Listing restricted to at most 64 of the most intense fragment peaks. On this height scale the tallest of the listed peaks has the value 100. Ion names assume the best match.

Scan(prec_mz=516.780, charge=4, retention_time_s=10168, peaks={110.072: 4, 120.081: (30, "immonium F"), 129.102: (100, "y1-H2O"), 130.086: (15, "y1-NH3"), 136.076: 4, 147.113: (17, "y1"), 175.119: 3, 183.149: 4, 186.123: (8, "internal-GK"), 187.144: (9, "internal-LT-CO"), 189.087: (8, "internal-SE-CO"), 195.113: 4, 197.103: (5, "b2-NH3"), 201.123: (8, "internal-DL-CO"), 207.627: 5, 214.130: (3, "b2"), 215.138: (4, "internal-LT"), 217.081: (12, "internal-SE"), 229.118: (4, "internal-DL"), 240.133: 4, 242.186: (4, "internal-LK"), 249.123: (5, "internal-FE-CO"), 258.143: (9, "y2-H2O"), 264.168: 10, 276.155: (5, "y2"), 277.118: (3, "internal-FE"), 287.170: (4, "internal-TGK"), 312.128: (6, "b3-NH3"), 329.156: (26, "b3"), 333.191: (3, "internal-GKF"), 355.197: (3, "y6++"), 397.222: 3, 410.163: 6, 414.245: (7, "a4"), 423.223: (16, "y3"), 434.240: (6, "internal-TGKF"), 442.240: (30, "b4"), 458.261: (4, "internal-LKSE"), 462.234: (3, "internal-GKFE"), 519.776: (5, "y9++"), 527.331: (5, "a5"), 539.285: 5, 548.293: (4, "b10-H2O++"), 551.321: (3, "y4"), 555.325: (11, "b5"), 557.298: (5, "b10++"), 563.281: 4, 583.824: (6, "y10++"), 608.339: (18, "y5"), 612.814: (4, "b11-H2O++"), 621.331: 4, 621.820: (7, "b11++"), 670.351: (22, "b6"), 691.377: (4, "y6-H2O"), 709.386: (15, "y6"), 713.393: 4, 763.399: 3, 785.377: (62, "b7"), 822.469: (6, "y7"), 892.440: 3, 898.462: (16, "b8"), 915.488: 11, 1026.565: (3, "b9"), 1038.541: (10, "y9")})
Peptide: GRDLLDDLKSELTGKFEK
Posterior probability: 0.99
Other contenders: none
Mods: none
Formula: C90H150N24O31
Taxon: Homo sapiens
Neutral mass: 2063.091 Da
Residues whose order the peaks leave open: G1-R2

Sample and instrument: This sample is of Homo sapiens origin. Sample details: material: primary fibroblasts; treatment: untreated control; extract: cytoplasmic fraction; method: LC-MS/MS data-dependent, Q Exactive, label-free. Fragmentation method: HCD.